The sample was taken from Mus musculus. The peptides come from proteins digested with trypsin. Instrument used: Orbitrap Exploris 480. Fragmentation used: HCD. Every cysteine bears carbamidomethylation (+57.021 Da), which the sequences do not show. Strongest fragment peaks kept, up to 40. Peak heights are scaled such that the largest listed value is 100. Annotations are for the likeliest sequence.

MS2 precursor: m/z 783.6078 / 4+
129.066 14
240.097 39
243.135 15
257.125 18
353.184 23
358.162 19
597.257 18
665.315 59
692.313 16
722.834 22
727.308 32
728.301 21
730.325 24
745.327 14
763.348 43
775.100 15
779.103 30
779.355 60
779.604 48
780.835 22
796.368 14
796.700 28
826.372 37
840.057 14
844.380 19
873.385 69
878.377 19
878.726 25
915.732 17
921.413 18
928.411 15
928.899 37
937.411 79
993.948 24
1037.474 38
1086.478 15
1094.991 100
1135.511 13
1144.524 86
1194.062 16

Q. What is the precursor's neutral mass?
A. 3130.402 Da, obtained as 4 × (m/z − 1.00728).

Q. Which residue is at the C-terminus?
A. R, arginine.

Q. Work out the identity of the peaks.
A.
- y10++, 665.315
- y11++, 722.834
- y13++, 873.385
- y14++, 937.411
- y15++, 993.948
- y16++, 1037.474
- y17++, 1094.991
- y17+++, 730.325
- y18++, 1144.524
- y18+++, 763.348
- y19++, 1194.062
- y19+++, 796.368
- y20+++, 840.057
- y21+++, 878.377
- y22+++, 921.413
- b2, 257.125
- b6, 745.327
- b7, 844.380
- y14-H2O++, 928.411
- y14-NH3++, 928.899
- y17-NH3++, 1086.478
- y18-H2O++, 1135.511
- b2-NH3, 240.097
- b3-NH3, 353.184
- b5-NH3, 597.257
- b6-H2O, 727.308
- b6-NH3, 728.301
- b7-H2O, 826.372
- prec-H2O++++, 779.103
- prec-NH3++++, 779.355
- internal LE, 243.135
- internal LED, 358.162
- prec-NH3++++ M+1, 779.604
- y19+++ M+1, 796.700

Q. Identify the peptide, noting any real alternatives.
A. {"QQLEDMVVDSLQWDDHREETEELMR": "confident, 99%"}

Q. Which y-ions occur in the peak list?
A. y10, y11, y13, y14, y15, y16, y17, y18, y19, y20, y21 and y22.